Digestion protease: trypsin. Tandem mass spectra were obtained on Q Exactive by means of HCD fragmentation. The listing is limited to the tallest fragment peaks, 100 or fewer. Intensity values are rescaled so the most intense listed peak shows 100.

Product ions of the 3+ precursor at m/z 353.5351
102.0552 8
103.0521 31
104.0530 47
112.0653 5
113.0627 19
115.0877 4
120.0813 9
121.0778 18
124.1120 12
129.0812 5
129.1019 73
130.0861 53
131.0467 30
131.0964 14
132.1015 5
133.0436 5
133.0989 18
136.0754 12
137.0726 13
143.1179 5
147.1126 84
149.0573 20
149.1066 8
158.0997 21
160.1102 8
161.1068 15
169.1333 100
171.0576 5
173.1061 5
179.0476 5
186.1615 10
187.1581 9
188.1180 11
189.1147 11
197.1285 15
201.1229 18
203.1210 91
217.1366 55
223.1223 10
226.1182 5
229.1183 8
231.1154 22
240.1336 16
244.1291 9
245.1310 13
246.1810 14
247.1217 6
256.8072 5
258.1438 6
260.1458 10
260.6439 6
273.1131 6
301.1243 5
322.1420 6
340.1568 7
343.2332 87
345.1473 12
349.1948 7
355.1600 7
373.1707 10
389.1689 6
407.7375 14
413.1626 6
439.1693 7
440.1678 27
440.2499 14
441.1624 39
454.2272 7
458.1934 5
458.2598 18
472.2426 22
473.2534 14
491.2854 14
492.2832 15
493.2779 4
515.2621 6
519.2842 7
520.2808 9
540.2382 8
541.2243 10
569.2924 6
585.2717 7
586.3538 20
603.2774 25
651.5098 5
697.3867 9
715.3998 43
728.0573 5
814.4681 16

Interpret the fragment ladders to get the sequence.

The precursor, m/z 353.5351 with charge state 3+, has neutral mass 1057.583 Da.

y-ion ladder, read starting at the C-terminus, from H2O plus a proton (19.018):
y1 147.1126: +128.0948 = K
y2 246.1810: +99.0684 = V
y3 343.2332: +97.0522 = P
y4 458.2598: +115.0266 = D
y5 586.3538: +128.0940 = K
y6 715.3998: +129.0460 = E
y7 814.4681: +99.0683 = V
From the final y ion to the full peptide (MH+): 244.12 = a gap, perhaps F + P, or L/I + M

Reading, N- to C-terminus: [244.12]VEKDPVK (unresolved stretches are given as masses).

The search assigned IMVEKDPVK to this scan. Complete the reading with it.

IM accounts for the 244.12 gap (calc. 244.125).
The whole peptide comes to 1057.584 Da, against 1057.583 measured.

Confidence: very strong, 99%
Annotation: 147.1126 [y1] | 246.1810 [y2] | 343.2332 [y3] | 458.2598 [y4] | 586.3538 [y5] | 715.3998 [y6] | 814.4681 [y7] | 407.7375 [y7^2] | 473.2534 [y8^2] | 245.1310 [b2] | 129.1019 [y1-H2O] | 130.0861 [y1-NH3] | 440.2499 [y4-H2O] | 697.3867 [y6-H2O] | 349.1948 [y6-H2O^2] | 217.1366 [a2] | 355.1600 [int. EKD-H2O] | 373.1707 [int. EKD] | 472.2426 [int. VEKD] | 102.0552 [Imm-E] | 104.0530 [Imm-M]